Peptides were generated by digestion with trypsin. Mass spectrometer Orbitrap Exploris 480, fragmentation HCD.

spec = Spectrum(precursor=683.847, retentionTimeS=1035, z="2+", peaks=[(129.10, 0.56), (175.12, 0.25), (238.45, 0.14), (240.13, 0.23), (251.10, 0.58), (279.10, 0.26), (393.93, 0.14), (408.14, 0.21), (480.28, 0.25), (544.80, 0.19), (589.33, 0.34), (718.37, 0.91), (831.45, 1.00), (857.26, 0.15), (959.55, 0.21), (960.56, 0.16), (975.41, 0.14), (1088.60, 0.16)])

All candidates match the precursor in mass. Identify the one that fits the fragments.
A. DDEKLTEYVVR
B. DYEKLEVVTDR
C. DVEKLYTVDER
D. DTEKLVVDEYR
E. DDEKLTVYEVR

B (DYEKLEVVTDR).

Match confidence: near certain, 99%
Peak assignments: 175.12 y1 | 589.33 y5 | 718.37 y6 | 831.45 y7 | 959.55 y8 | 480.28 y8(2+) | 1088.60 y9 | 544.80 y9(2+) | 279.10 b2 | 408.14 b3 | 251.10 a2